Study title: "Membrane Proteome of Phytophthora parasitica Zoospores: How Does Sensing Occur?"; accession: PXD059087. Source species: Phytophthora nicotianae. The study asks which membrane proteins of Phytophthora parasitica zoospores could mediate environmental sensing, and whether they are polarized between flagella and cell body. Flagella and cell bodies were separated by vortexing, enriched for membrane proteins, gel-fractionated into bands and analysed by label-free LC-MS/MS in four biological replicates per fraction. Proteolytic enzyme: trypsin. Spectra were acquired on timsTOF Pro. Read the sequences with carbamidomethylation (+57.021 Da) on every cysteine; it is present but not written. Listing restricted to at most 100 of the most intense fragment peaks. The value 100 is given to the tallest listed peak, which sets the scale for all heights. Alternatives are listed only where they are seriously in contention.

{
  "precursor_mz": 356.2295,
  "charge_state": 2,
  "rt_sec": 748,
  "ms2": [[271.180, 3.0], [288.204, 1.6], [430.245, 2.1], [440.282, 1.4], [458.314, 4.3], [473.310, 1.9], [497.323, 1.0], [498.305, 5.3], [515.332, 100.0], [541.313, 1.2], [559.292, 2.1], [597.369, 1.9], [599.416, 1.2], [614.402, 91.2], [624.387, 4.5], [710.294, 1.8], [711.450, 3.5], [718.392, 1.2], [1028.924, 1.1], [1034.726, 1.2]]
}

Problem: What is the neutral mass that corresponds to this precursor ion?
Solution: Computed: 710.444 Da. Method: (m/z − 1.00728) × 2.

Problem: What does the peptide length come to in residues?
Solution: The peptide has 7 residues.

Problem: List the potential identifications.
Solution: PVGGIIR
How sure: firm
Competing matches: none in contention

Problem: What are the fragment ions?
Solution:
ion	m/z
y2	288.204
y4	458.314
y5	515.332
y6	614.402
y2-NH3	271.180
y5-NH3	498.305
y6-NH3	597.369
parent	711.450

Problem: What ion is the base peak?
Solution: m/z 515.332 corresponds to y5, i.e. the last 5 residues (GGIIR), charge 1+.